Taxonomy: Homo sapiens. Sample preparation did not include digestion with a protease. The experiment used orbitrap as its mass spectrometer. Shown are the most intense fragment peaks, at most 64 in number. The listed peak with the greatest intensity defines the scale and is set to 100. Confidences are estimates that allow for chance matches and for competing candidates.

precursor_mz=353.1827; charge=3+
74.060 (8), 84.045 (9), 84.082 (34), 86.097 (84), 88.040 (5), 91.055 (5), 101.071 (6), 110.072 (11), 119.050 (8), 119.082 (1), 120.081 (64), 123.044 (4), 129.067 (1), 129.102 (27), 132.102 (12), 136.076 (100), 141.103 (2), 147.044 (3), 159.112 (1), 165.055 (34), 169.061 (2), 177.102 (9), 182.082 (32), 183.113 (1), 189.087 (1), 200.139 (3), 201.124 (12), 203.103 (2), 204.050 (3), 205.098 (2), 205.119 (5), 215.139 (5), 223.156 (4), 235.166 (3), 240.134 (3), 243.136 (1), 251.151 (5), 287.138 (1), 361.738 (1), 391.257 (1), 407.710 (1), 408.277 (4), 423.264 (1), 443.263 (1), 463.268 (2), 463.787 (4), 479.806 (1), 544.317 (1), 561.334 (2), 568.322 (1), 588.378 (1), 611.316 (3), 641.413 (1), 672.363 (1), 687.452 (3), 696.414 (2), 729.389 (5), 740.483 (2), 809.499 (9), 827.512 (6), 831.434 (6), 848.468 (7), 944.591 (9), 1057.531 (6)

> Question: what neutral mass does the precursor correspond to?
Multiplying (m/z − 1.00728) by 3 gives a neutral mass of 1056.526 Da.

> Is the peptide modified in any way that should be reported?
No.

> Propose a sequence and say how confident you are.
KAKDTQGFY
Reliability: confident, 99%
Other possibilities: n/a

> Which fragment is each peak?
74.060 Imm-T | 84.045 Imm-Q-NH3 | 84.082 Imm-K-NH3 | 88.040 Imm-D | 101.071 Imm-Q | 120.081 Imm-F | 136.076 Imm-Y | 182.082 y1 | 183.113 b2-NH3 | 200.139 b2 | 287.138 internal TQG | 443.263 b4 | 672.363 b6 | 729.389 b7 | 1057.531 parent